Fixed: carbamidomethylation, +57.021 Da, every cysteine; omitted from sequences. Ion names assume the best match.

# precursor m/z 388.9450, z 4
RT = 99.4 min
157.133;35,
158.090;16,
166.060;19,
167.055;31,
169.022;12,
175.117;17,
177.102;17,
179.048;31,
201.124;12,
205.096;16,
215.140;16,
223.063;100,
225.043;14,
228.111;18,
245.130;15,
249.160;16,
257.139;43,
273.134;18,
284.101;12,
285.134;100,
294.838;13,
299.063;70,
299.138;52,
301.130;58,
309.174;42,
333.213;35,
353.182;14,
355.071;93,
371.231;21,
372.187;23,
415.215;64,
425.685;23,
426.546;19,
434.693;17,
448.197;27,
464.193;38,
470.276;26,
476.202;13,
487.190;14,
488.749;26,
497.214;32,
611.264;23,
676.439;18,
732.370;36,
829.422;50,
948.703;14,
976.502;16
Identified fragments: 249.160 = a2, 309.174 = y5++, 333.213 = y3, 415.215 = y7++, 448.197 = internal YHF, 464.193 = internal YYH, 470.276 = y4, 488.749 = y8++, 497.214 = internal HFPD, 611.264 = internal YYHF, 732.370 = y6, 829.422 = y7, 976.502 = y8
Best hit: IYYHFPDFHSVK (prob. 99%)
Chemical formula: C77H101N17O18 | Calculated mass: 1551.7510 Da | Share of listed intensity explained: 30% | Source protein: Uncharacterized protein (aq_809, O66992) | Species: Aquifex aeolicus | Order taken from the database: I1-H4, S10-K12

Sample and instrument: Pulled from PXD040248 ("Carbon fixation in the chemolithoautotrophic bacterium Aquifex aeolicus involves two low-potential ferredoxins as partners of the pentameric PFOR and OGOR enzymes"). The sample derives from Aquifex aeolicus. The protease used was trypsin. The peptide ions were fragmented by HCD; the mass spectrometer was Q Exactive.